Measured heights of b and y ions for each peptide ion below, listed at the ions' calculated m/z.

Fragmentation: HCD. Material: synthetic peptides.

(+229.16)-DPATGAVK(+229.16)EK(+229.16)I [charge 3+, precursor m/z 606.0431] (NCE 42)
345.197 100 "b(1)" | 442.250 3 "b(2)" | 488.334 5 "y(4)²⁺" |
489.360 20 "y(2)" | 513.287 7 "b(3)" | 537.868 3 "y(5)²⁺" |
573.387 4 "y(6)²⁺" | 599.863 5 "b(8)²⁺" | 601.897 8 "y(7)²⁺" |
614.335 5 "b(4)" | 618.402 9 "y(3)" | 652.421 9 "y(8)²⁺" |
664.385 6 "b(9)²⁺" | 671.356 5 "b(5)" | 687.940 6 "y(9)²⁺" |
736.466 54 "y(10)²⁺" | 742.393 9 "b(6)" | 841.462 5 "b(7)" |
975.660 3 "y(4)" | 1074.729 2 "y(5)" | 1303.835 2 "y(8)"

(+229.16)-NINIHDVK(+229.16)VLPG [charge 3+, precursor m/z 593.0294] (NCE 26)
173.092 36 "y(2)" | 286.176 9 "y(3)" | 411.245 27 "b(5)²⁺" |
468.759 55 "b(6)²⁺" | 518.293 27 "b(7)²⁺" | 571.340 18 "b(3)" |
684.424 36 "b(4)" | 696.922 18 "b(8)²⁺" | 742.502 18 "y(5)" |
746.456 45 "b(9)²⁺" | 802.998 100 "b(10)²⁺" | 956.598 18 "y(7)"

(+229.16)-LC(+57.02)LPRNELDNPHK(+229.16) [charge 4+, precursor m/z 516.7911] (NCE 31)
257.171 32 "y(2)²⁺" | 305.697 63 "y(3)²⁺" | 343.254 2 "b(1)" |
362.719 13 "y(4)²⁺" | 376.276 50 "y(1)" | 420.232 1 "y(5)²⁺" |
435.265 3 "b(5)²⁺" | 476.774 2 "y(6)²⁺" | 492.287 2 "b(6)²⁺" |
503.285 12 "b(2)" | 541.296 1 "y(7)²⁺" | 556.808 13 "b(7)²⁺" |
563.630 4 "b(12)³⁺" | 598.317 3 "y(8)²⁺" | 610.387 6 "y(3)" |
613.350 7 "b(8)²⁺" | 616.369 6 "b(3)" | 670.863 75 "b(9)²⁺" |
727.885 100 "b(10)²⁺" | 776.411 2 "b(11)²⁺"

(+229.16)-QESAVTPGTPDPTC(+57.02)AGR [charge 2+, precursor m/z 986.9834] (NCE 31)
175.119 3 "y(1)" | 358.229 9 "b(1)" | 487.271 10 "b(2)" |
574.303 6 "b(3)" | 645.341 15 "b(4)" | 661.309 100 "y(6)" |
744.409 23 "b(5)" | 845.457 27 "b(6)" | 873.388 5 "y(8)" |
1100.578 4 "b(9)" | 1128.510 10 "y(11)" | 1229.558 4 "y(12)" |
1312.658 11 "b(11)" | 1328.626 1 "y(13)"

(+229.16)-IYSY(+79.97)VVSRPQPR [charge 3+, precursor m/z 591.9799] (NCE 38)
175.119 25 "y(1)" | 249.145 10 "y(4)²⁺" | 272.172 32 "y(2)" |
327.196 17 "y(5)²⁺" | 343.254 38 "b(1)" | 370.712 79 "y(6)²⁺" |
400.230 4 "y(3)" | 420.246 18 "y(7)²⁺" | 469.780 10 "y(8)²⁺" |
497.283 100 "y(4)" | 506.318 31 "b(2)" | 591.295 8 "y(9)²⁺" |
593.350 30 "b(3)" | 634.811 14 "y(10)²⁺" | 639.328 25 "b(8)²⁺" |
653.384 3 "y(5)" | 687.855 4 "b(9)²⁺" | 716.343 49 "y(11)²⁺" |
740.416 6 "y(6)" | 751.884 30 "b(10)²⁺" | 800.410 15 "b(11)²⁺" |
836.379 34 "b(4)" | 839.485 3 "y(7)" | 935.448 33 "b(5)" |
1034.516 14 "b(6)" | 1121.548 3 "b(7)" | 1268.615 3 "y(10)" |
1431.678 2 "y(11)"

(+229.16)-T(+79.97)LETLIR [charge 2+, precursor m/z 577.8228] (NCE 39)
175.119 100 "y(1)" | 288.203 9 "y(2)" | 401.287 7 "y(3)" |
411.184 10 "b(1)" | 502.335 29 "y(4)" | 524.268 3 "b(2)" |
631.377 16 "y(5)" | 653.311 6 "b(3)" | 744.461 19 "y(6)" |
754.359 3 "b(4)" | 980.527 2 "b(6)"

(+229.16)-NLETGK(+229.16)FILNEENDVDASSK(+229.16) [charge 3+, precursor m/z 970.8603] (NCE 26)
344.213 6 "b(1)" | 376.276 8 "y(1)" | 457.297 9 "b(2)" |
463.308 14 "y(2)" | 550.340 19 "y(3)" | 551.337 16 "b(6)²⁺" |
586.340 12 "b(3)" | 621.377 69 "y(4)" | 624.871 25 "b(7)²⁺" |
681.413 69 "b(8)²⁺" | 687.387 6 "b(4)" | 736.404 39 "y(5)" |
737.955 57 "b(9)²⁺" | 794.977 38 "b(10)²⁺" | 835.472 45 "y(6)" |
859.498 52 "b(11)²⁺" | 924.019 54 "b(12)²⁺" | 950.499 19 "y(7)" |
981.041 24 "b(13)²⁺" | 1038.554 96 "b(14)²⁺" | 1064.542 18 "y(8)" |
1088.089 48 "b(15)²⁺" | 1112.597 7 "y(16)²⁺" | 1145.602 100 "b(16)²⁺" |
1163.121 17 "y(17)²⁺" | 1181.121 15 "b(17)²⁺" | 1193.585 10 "y(9)" |
1224.637 9 "b(18)²⁺" | 1227.642 11 "y(18)²⁺" | 1268.153 6 "b(19)²⁺" |
1284.184 6 "y(19)²⁺" | 1322.627 8 "y(10)" | 1436.670 9 "y(11)" |
1549.754 6 "y(12)"

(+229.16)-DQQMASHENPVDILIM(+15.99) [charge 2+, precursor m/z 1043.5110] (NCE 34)
166.053 11 "y(1)" | 279.137 9 "y(2)" | 345.197 7 "b(1)" |
392.221 2 "y(3)" | 473.256 2 "b(2)" | 578.766 32 "b(8)²⁺" |
601.314 5 "b(3)" | 635.788 80 "b(9)²⁺" | 684.314 19 "b(10)²⁺" |
732.355 8 "b(4)" | 733.848 12 "b(11)²⁺" | 791.362 100 "b(12)²⁺" |
803.392 13 "b(5)" | 847.904 16 "b(13)²⁺" | 890.424 17 "b(6)" |
904.446 6 "b(14)²⁺" | 1027.483 7 "b(7)" | 1156.525 8 "b(8)" |
1270.568 9 "b(9)" | 1581.716 2 "b(12)"

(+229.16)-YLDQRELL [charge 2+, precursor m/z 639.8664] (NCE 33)
393.234 9 "b(1)" | 453.256 9 "b(5)²⁺" | 506.318 5 "b(2)" |
517.777 9 "b(6)²⁺" | 574.319 9 "b(7)²⁺" | 621.345 100 "b(3)" |
658.388 86 "y(5)"

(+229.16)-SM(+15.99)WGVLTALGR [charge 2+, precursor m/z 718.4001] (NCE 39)
175.119 100 "y(1)" | 232.140 29 "y(2)" | 317.202 86 "b(1)" |
345.224 14 "y(3)" | 416.262 43 "y(4)" | 464.238 14 "b(2)" |
517.309 29 "y(5)" | 630.393 29 "y(6)" | 707.338 29 "b(4)" |
786.483 57 "y(8)" | 806.407 29 "b(5)" | 972.562 43 "y(9)"